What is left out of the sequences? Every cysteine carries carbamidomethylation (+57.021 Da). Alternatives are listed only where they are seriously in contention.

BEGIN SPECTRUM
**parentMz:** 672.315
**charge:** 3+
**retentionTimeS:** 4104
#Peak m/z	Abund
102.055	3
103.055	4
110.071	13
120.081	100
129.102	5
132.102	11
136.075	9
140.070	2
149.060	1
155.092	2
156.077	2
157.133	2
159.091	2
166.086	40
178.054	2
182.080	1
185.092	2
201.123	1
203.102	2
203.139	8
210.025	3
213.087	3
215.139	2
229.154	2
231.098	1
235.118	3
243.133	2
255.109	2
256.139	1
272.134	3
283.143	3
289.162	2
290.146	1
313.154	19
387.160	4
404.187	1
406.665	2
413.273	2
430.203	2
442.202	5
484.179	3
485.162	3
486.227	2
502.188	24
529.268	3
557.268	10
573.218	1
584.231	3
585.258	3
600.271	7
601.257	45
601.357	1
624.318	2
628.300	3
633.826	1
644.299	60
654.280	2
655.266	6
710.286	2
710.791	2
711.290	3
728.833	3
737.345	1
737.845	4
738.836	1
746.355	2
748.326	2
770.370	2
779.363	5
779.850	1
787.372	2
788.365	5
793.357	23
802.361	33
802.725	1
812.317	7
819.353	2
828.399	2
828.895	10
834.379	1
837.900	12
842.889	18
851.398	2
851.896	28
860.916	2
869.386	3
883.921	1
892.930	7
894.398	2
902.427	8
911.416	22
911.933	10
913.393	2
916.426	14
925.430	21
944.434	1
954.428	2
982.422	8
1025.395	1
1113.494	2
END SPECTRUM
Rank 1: ETETARTPSSREEEVFF 90%
Modifications: none
Calculated monoisotopic mass: 2013.9280 Da
Matched intensity: 45%
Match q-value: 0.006
Source protein: Autophagy-related protein 2 homolog B (ATG2B, Q96BY7)
Location: 392-408
Organism: Homo sapiens
Observed mass: 2013.923 Da
Order not shown by the fragments: E1-T2, T4-E13
Assignments:
- 102.055: a1
- 120.081: F immonium
- 166.086: y1
- 185.092: PS internal
- 203.102: a2
- 213.087: b2-H2O
- 231.098: b2
- 313.154: y2
- 557.268: PSSRE internal
- 728.833: b13-H2O²⁺
- 737.845: b13²⁺
- 793.357: b14-H2O²⁺
- 802.361: b14²⁺
- 828.399: y14²⁺
- 842.889: b15-H2O²⁺
- 851.896: b15²⁺
- 883.921: y15-H2O²⁺
- 892.930: y15²⁺
- 916.426: b16-H2O²⁺
- 925.430: b16²⁺

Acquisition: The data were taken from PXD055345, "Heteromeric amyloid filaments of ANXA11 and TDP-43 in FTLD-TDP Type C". In terms of species, the sample is from Homo sapiens. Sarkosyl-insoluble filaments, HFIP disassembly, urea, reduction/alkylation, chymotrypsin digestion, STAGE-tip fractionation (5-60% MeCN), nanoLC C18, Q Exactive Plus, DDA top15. Protease used: chymotrypsin. Instrument = Q Exactive Plus; fragmentation = HCD.